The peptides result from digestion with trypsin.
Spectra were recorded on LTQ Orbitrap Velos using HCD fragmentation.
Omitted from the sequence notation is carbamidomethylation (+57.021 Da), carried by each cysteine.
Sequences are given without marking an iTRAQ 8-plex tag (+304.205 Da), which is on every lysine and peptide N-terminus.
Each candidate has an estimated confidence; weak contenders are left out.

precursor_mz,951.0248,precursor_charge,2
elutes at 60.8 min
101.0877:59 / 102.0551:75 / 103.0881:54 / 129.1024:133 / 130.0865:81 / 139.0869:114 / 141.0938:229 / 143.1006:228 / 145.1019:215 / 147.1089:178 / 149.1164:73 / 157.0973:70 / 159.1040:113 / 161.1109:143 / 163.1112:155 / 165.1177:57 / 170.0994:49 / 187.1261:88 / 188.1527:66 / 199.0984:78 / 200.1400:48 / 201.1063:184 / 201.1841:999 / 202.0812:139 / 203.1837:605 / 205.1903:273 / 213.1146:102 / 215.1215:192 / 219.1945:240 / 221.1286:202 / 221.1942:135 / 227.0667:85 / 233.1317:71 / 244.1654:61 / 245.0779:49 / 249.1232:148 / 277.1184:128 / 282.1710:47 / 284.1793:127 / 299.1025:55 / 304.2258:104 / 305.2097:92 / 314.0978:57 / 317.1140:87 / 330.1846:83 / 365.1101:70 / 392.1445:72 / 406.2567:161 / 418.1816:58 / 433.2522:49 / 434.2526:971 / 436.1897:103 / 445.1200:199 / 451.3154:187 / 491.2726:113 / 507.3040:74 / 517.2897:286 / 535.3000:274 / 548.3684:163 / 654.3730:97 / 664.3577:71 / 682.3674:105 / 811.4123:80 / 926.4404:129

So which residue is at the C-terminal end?
Lysine [K].

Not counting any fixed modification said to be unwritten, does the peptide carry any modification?
Negative.

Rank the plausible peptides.
ETFEDSNLLPK, probability 0.99

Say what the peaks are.
451.32 [y1], 548.37 [y2], 434.25 [b1], 535.30 [b2], 682.37 [b3], 811.41 [b4], 926.44 [b5], 517.29 [b2-H2O], 664.36 [b3-H2O], 406.26 [a1], 507.30 [a2], 654.37 [a3], 392.14 [int. FED], 102.06 [imm(E)], 305.21 [intact tag]

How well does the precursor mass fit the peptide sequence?
The theoretical m/z is 951.0274, which gives an error of -2.8 ppm.

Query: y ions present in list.
y1 and y2.

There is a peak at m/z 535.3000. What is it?
The ion at m/z 535.3000 is b2, corresponding to the first 2 residues (ET), charge 1+.